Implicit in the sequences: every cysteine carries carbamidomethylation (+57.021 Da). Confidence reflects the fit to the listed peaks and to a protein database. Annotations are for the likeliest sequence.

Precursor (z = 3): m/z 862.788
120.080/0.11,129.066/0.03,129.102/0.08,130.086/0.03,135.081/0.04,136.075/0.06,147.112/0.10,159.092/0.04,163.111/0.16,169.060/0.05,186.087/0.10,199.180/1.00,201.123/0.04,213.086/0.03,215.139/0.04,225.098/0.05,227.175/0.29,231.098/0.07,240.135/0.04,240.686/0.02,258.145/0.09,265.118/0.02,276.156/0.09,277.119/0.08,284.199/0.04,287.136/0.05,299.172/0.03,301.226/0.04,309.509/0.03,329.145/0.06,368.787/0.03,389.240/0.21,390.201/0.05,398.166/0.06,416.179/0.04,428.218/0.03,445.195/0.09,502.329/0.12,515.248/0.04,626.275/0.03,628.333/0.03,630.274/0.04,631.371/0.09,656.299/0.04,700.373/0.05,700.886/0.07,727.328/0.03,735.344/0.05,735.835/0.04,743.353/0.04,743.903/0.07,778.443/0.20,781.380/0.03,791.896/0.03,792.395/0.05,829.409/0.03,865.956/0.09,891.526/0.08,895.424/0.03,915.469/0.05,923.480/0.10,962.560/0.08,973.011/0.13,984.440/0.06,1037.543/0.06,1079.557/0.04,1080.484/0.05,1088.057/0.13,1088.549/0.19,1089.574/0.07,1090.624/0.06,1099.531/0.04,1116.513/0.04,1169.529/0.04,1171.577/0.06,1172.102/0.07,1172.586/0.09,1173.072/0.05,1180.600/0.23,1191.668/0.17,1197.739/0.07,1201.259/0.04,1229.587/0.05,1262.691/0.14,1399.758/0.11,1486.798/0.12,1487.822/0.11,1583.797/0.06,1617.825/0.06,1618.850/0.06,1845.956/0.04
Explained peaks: 147.112 y1, 276.156 y2, 389.240 y3, 502.329 y4, 631.371 y5, 778.443 y6, 891.526 y7, 962.560 y8, 1090.624 y9, 1191.668 y10, 1262.691 y11, 1399.758 y12, 700.373 y12++, 1486.798 y13, 743.903 y13++, 1617.825 y14, 865.956 y15++, 1845.956 y16, 923.480 y16++, 973.011 y17++, 1037.543 y18++, 1088.057 y19++, 1180.600 y21++, 227.175 b2, 284.199 b3, 129.102 y1-H2O, 130.086 y1-NH3, 258.145 y2-H2O, 1079.557 y19-NH3++, 1171.577 y21-H2O++, 1172.102 y21-NH3++, 199.180 a2, 186.087 internal GQ, 213.086 internal TE-H2O, 225.098 internal SH, 231.098 internal TE, 277.119 internal FE, 287.136 internal GQT, 299.172 internal IGQ, 390.201 internal IFE, 416.179 internal GQTE, 445.195 internal TEVD, 120.080 immonium F, 1088.549 y19++ isotope
Putative peptide: LIGQTEVDIMSHATQAIFEILEK, near certain
Mods: none
Chemical formula: C115H188N28O37S
Matched intensity: 69%
Bonds covered: 21 of 22
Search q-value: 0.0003
Taxon: Homo sapiens
Precursor neutral mass: 2585.342 Da

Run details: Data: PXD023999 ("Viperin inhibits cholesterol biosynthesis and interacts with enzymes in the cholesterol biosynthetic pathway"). Sample organism: Homo sapiens. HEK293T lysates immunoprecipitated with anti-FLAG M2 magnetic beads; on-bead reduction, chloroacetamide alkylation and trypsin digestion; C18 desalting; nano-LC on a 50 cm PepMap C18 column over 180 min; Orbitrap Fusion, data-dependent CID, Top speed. Recorded for this sample: strain: HEK293T; material: cells; genotype: 3x-FLAG empty vector; treatment: anti-FLAG pull-down; extract: anti-FLAG immunoprecipitation. Proteolytic enzyme: trypsin. Fragment spectra were generated by HCD and measured on Orbitrap Fusion.